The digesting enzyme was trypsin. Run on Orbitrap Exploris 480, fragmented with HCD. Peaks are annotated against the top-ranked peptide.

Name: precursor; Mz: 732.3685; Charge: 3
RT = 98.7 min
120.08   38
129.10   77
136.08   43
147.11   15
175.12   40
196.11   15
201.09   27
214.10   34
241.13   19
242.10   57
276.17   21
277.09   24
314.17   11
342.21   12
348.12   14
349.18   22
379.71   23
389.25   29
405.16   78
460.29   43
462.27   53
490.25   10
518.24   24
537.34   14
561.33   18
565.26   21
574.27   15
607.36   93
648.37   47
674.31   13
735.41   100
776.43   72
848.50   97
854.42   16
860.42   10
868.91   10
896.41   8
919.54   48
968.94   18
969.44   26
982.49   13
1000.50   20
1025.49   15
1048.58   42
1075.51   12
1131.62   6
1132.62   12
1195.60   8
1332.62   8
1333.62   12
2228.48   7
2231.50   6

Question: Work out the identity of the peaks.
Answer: 175.12 [y1 +R], 276.17 [y2 +T], 389.25 [y3 +L], 460.29 [y4 +A], 607.36 [y5 +F], 735.41 [y6 +Q], 848.50 [y7 +L], 919.54 [y8 +A], 1048.58 [y9 +E], 201.09 [b2 +EA], 314.17 [b3 +L], 1000.50 [b9], 574.27 [b10 2+ +M[Oxidation]], 674.31 [b12 2+ +EA], 1131.62 [y10-CH4SO], 868.91 [y15-NH3 2+], 537.34 [b5-H2O], 854.42 [b8-H2O], 982.49 [b9-H2O], 565.26 [b10-H2O 2+], 277.09 [int M[Oxidation]E], 348.12 [int M[Oxidation]EA], 120.08 [F immonium]

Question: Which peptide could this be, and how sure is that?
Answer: EALKLDDSQM[Oxidation]EALQFALTR
Probability correct: 99%

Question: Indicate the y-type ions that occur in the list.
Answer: y1, y2, y3, y4, y5, y6, y7, y8 and y9.

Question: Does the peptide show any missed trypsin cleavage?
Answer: 1 left uncut: after K4.